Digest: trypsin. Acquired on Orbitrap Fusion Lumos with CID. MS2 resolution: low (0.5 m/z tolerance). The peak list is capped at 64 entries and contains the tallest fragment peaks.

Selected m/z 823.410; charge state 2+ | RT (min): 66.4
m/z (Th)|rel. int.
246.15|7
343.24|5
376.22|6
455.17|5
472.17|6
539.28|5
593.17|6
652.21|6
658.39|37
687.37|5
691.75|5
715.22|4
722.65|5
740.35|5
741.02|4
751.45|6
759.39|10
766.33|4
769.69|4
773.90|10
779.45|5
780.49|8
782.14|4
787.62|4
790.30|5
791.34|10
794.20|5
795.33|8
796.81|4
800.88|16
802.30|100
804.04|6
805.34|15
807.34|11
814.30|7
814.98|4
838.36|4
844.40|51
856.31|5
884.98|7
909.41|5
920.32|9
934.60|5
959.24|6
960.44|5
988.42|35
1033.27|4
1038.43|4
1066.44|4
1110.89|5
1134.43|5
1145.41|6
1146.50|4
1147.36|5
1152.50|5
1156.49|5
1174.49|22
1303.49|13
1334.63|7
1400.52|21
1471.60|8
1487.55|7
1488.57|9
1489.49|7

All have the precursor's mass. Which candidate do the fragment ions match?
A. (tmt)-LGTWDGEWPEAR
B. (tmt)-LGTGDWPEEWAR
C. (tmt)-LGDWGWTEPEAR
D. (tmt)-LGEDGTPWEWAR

(tmt)-LGTWDGEWPEAR (A).

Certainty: 0.99
Assigned peaks: 246.15 [y2+], 343.24 [b1+], 455.17 [y4-NH3+], 472.17 [y4+], 652.21 [y11++], 658.39 [y5+], 687.37 [b4+], 802.30 [b5+], 814.30 [precursor-H2O++], 844.40 [y7+], 959.24 [y8+], 988.42 [b7+], 1145.41 [y9+], 1156.49 [b8-H2O+], 1174.49 [b8+], 1303.49 [y11+], 1400.52 [b10+], 1471.60 [b11+]